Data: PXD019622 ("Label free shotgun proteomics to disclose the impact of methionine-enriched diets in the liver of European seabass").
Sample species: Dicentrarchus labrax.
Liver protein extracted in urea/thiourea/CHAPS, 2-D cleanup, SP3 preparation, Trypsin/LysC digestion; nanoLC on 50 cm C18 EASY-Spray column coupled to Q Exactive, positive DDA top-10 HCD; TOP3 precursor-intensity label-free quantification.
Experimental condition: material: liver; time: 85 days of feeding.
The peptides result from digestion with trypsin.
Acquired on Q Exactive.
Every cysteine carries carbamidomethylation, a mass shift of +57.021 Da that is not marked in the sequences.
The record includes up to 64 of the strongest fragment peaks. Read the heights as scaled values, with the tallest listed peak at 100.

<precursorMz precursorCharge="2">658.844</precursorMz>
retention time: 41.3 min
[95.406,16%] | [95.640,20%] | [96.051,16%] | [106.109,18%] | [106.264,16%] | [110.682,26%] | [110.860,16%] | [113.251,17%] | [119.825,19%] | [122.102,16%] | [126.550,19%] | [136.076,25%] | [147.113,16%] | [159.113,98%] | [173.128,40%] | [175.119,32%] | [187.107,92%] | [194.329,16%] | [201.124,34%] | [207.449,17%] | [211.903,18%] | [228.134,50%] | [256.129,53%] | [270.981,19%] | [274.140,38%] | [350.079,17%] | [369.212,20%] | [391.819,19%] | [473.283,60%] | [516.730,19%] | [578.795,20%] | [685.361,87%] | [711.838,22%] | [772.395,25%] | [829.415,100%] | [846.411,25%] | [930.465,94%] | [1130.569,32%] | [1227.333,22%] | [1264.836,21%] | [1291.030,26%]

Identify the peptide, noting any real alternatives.
SVSLTGSPDAVQR, secure, 99%

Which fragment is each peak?
829.42 y8
159.11 a2
930.47 y9
187.11 b2
685.36 y6
473.28 y4
256.13 b3-H2O
228.13 int(VQ)
173.13 int(SL-CO)
274.14 b3
201.12 int(SL)
175.12 y1
772.40 y7
369.21 b4-H2O

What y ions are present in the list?
y1, y4, y6, y7, y8 and y9.

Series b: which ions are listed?
b2 and b3.